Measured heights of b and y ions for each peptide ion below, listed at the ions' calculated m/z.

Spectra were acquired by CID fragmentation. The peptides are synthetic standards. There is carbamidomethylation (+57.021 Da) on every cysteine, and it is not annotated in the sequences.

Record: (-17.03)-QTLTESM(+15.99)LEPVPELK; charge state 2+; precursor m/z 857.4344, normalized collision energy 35
260.197	5	y2
326.171	1	b3
389.239	3	y3
427.219	3	b4
486.292	100	y4
536.291	1	y9^2
556.261	5	b5
579.807	1	y10^2
585.361	2	y5
643.293	7	b6
644.329	3	y11^2
682.413	74	y6
694.853	12	y12^2
751.395	3	y13^2
790.329	5	b7
801.918	6	y14^2
811.456	27	y7
903.413	27	b8
924.540	10	y8
1032.455	78	b9
1071.575	20	y9
1129.508	1	b10
1158.608	13	y10
1228.577	52	b11
1287.650	2	y11
1325.629	2	b12
1454.672	5	b13
1567.756	7	b14

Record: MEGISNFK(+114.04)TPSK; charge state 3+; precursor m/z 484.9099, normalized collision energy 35
147.113	2	y1
234.145	6	y2
261.090	23	b2
318.112	6	b3
331.198	26	y3
337.695	8	y5^2
411.229	17	y6^2
431.196	11	b4
432.245	58	y4
468.251	8	y7^2
511.767	33	y8^2
518.228	3	b5
561.766	5	b9^2
568.309	9	y9^2
596.820	100	y10^2
610.292	1	b10^2
632.271	13	b6
653.808	8	b11^2
661.341	55	y11^2
674.383	33	y5
779.339	3	b7
821.452	7	y6
935.495	2	y7
1022.527	3	y8

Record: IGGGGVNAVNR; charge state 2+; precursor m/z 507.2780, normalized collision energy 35
171.113	5	b2
175.119	2	y1
228.134	5	b3
285.156	5	b4
289.162	23	y2
342.177	5	b5
388.230	30	y3
393.714	5	y8^2
422.225	30	y9^2
441.246	28	b6
450.736	28	y10^2
459.267	26	y4
555.289	7	b7
573.310	100	y5
626.326	5	b8
672.379	16	y6
725.394	7	b9
729.400	19	y7
786.422	12	y8
839.437	2	b10
843.443	26	y9
900.465	35	y10

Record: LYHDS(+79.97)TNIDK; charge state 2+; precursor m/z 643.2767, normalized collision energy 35
262.140	10	y2
277.155	3	b2
375.224	3	y3
414.214	13	b3
456.168	54	b7^2
489.267	3	y4
505.203	100	y8^2
529.241	12	b4
570.224	2	b9^2
586.735	22	y9^2
590.314	8	y5
696.239	1	b5
757.313	9	y6
797.287	1	b6
872.340	10	y7
911.329	9	b7
1009.399	10	y8
1024.414	11	b8
1139.441	7	b9

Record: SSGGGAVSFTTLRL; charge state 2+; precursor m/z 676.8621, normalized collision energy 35
288.203	11	y2
289.114	2	b4
346.136	1	b5
401.287	7	y3
417.173	8	b6
502.335	14	y4
516.241	20	b7
589.830	10	y12^2
603.382	30	y5
611.315	67	b13^2
633.346	3	y13^2
750.451	30	y6
837.483	100	y7
851.389	5	b10
936.551	43	y8
952.437	2	b11
1007.588	7	y9
1064.610	5	y10
1065.521	8	b12
1121.631	2	y11
1178.653	2	y12

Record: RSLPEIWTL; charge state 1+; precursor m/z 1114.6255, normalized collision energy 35
357.224	7	b3
454.277	4	b4
583.320	100	b5
696.404	22	b6
758.408	19	y6
871.492	17	y7
882.483	24	b7
983.531	54	b8

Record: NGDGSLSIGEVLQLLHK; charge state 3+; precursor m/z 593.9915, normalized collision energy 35
172.072	2	b2
287.099	5	b3
319.703	1	y5^2
397.256	2	y3
425.779	1	y7^2
431.152	1	b5
510.340	2	y4
518.811	11	y9^2
544.236	2	b6
575.353	13	y10^2
618.869	56	y11^2
638.398	1	y5
675.411	62	y12^2
718.927	19	y13^2
747.438	100	y14^2
751.482	2	y6
804.951	66	y15^2
833.462	32	y16^2